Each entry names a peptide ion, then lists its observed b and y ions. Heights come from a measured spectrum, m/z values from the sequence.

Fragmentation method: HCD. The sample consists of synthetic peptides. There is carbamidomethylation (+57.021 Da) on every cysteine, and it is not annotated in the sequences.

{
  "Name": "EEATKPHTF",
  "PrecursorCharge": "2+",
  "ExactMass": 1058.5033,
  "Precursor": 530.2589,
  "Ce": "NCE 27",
  "mass": [166.09,259.09,267.13,330.13,365.70,397.20,401.22,404.19,431.18,447.72,465.74,501.25,629.34,730.39,793.38,801.43,894.43,930.47],
  "rel_int": [15.0,56.0,69.0,11.0,6.0,5.0,43.0,8.0,7.0,56.0,23.0,64.0,35.0,48.0,29.0,100.0,4.0,16.0],
  "ann": ["y(1)","b(2)","y(2)","b(3)","y(6)++","b(7)++","y(7)++","y(3)","b(4)","b(8)++","y(8)++","y(4)","y(5)","y(6)","b(7)","y(7)","b(8)","y(8)"]
}

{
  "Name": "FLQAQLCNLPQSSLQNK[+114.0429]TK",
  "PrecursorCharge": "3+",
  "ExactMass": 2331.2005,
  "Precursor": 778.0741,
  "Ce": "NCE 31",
  "mass": [147.11,248.16,261.16,389.22,460.26,490.30,588.31,604.34,622.83,679.38,701.40,732.40,816.41,932.52,972.50,975.47,1019.55,1088.56,1147.61,1244.66],
  "rel_int": [18.0,7.0,28.0,18.0,9.0,12.0,19.0,20.0,92.0,8.0,18.0,25.0,9.0,28.0,16.0,19.0,55.0,22.0,11.0,100.0],
  "ann": ["y(1)","y(2)","b(2)","b(3)","b(4)","y(3)","b(5)","y(4)","y(10)++","y(11)++","b(6)","y(5)","y(13)++","y(7)","y(16)++","b(8)","y(8)","b(9)","y(9)","y(10)"]
}

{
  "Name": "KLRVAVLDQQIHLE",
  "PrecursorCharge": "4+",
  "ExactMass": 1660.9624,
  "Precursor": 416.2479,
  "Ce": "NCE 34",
  "mass": [148.06,223.16,242.19,249.18,261.14,284.70,334.23,390.78,398.20,398.29,448.29,497.36,511.29,512.32,568.39,576.35,639.35,667.46,701.42,780.55,895.57],
  "rel_int": [20.0,23.0,2.0,2.0,11.0,16.0,100.0,46.0,61.0,3.0,67.0,4.0,30.0,12.0,25.0,2.0,7.0,41.0,8.0,10.0,8.0],
  "ann": ["y(1)","b(6)+++","b(2)","b(4)++","y(2)","b(5)++","b(6)++","b(7)++","y(3)","b(3)","b(8)++","b(4)","y(4)","b(9)++","b(5)","b(10)++","y(5)","b(6)","b(12)++","b(7)","b(8)"]
}

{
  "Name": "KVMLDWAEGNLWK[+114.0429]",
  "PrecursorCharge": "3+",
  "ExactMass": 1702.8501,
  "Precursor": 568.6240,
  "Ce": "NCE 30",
  "mass": [228.17,261.16,359.21,387.20,422.72,447.24,472.30,487.24,515.75,560.32,572.78,587.32,629.32,674.36,722.36,731.38,773.40,844.44,860.43,931.46,973.48,1030.50,1144.55,1257.63],
  "rel_int": [2.0,100.0,8.0,5.0,3.0,78.0,10.0,1.0,2.0,12.0,2.0,38.0,6.0,6.0,3.0,21.0,42.0,31.0,18.0,7.0,7.0,6.0,16.0,8.0],
  "ann": ["b(2)","y(1)","b(3)","b(6)++","b(7)++","y(2)","b(4)","b(8)++","b(9)++","y(3)","b(10)++","b(5)","b(11)++","y(4)","b(12)++","y(5)","b(6)","b(7)","y(6)","y(7)","b(8)","b(9)","b(10)","b(11)"]
}

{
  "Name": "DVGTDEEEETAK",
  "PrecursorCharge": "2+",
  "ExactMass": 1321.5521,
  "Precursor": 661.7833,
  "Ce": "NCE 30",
  "mass": [147.11,215.10,218.15,272.12,319.20,373.17,448.24,475.70,488.20,526.22,554.74,577.28,604.27,706.33,835.37,950.39,1051.44,1108.46],
  "rel_int": [7.0,47.0,6.0,14.0,12.0,7.0,9.0,2.0,2.0,3.0,3.0,13.0,1.0,20.0,21.0,44.0,16.0,100.0],
  "ann": ["y(1)","b(2)","y(2)","b(3)","y(3)","b(4)","y(4)","y(8)++","b(5)","y(9)++","y(10)++","y(5)","y(11)++","y(6)","y(7)","y(8)","y(9)","y(10)"]
}

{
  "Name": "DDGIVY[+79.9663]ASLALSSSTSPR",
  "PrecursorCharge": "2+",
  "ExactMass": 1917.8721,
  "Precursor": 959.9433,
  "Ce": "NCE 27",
  "mass": [175.12,272.17,288.08,359.20,401.17,500.24,634.32,721.35,743.26,759.86,814.30,834.43,905.47,1018.55,1085.46,1105.58,1176.62,1419.65,1518.72],
  "rel_int": [15.0,14.0,37.0,19.0,45.0,27.0,29.0,94.0,19.0,26.0,19.0,72.0,100.0,26.0,21.0,64.0,56.0,56.0,22.0],
  "ann": ["y(1)","y(2)","b(3)","y(3)","b(4)","b(5)","y(6)","y(7)","b(6)","y(14)++","b(7)","y(8)","y(9)","y(10)","b(10)","y(11)","y(12)","y(13)","y(14)"]
}

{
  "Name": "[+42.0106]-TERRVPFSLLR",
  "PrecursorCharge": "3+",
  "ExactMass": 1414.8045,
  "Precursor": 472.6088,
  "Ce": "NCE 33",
  "mass": [175.12,288.20,293.16,342.69,366.72,401.29,464.75,488.32,494.31,508.27,564.81,621.35,635.39,732.44,831.51],
  "rel_int": [100.0,18.0,74.0,8.0,20.0,32.0,8.0,98.0,15.0,43.0,65.0,38.0,47.0,81.0,12.0],
  "ann": ["y(1)","y(2)","b(4)++","b(5)++","y(6)++","y(3)","b(7)++","y(4)","y(8)++","b(8)++","b(9)++","b(10)++","y(5)","y(6)","y(7)"]
}

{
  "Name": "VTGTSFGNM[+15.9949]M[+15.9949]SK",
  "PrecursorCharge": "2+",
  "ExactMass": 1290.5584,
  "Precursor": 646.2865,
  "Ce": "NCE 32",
  "mass": [147.11,201.12,234.14,258.14,359.19,381.18,423.68,446.22,467.19,517.72,528.22,546.23,596.75,642.26,699.28,846.35,933.38,1034.43,1091.45,1192.50],
  "rel_int": [10.0,76.0,14.0,5.0,11.0,16.0,16.0,3.0,9.0,5.0,18.0,2.0,7.0,17.0,100.0,61.0,68.0,13.0,56.0,13.0],
  "ann": ["y(1)","b(2)","y(2)","b(3)","b(4)","y(3)","y(7)++","b(5)","y(8)++","y(9)++","y(4)","y(10)++","y(11)++","y(5)","y(6)","y(7)","y(8)","y(9)","y(10)","y(11)"]
}

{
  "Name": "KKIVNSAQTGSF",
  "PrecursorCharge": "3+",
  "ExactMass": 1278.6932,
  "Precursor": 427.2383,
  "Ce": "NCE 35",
  "mass": [129.10,166.09,253.12,257.20,335.72,370.28,371.23,435.26,469.35,485.79,514.30,583.39,670.42,741.46,869.52],
  "rel_int": [16.0,100.0,24.0,4.0,1.0,3.0,6.0,4.0,4.0,1.0,2.0,2.0,1.0,4.0,2.0],
  "ann": ["b(2)++","y(1)","y(2)","b(2)","b(6)++","b(3)","b(7)++","b(8)++","b(4)","b(9)++","b(10)++","b(5)","b(6)","b(7)","b(8)"]
}